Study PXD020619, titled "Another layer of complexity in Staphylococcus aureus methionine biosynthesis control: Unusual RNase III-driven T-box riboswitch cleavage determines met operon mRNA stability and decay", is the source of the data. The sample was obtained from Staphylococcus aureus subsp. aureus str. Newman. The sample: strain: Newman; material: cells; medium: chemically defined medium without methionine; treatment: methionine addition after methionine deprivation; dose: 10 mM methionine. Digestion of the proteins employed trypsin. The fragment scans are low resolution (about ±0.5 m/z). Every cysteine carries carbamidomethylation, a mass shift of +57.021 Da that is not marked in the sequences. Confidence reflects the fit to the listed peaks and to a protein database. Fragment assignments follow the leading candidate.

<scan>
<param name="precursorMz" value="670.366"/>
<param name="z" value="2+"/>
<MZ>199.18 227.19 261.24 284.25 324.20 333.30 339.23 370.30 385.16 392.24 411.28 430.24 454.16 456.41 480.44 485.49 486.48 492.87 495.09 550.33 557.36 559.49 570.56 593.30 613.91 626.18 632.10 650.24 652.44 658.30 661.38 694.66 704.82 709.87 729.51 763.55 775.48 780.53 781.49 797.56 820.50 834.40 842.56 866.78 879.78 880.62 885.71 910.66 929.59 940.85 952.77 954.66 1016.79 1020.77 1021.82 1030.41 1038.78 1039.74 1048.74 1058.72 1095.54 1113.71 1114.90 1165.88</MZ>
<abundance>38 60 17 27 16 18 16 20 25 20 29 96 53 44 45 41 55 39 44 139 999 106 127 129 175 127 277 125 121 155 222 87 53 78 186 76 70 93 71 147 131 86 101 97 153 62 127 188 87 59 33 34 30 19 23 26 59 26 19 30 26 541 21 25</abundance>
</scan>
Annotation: 199.18 = a2; 227.19 = b2; 324.20 = b3; 333.30 = y2; 411.28 = b4; 430.24 = y3; 480.44 = b5-H2O; 557.36 = y10^2; 559.49 = y4; 661.38 = precursor-H2O^2; 729.51 = y6; 763.55 = b8-H2O; 842.56 = y7; 910.66 = b9; 929.59 = y8; 1016.79 = y9; 1113.71 = y10; 1114.90 = y10 M+1
Candidates:
* [+26.0157]-LSPSSLGLEPWK (possible)
Precursor neutral mass: 1338.717 Da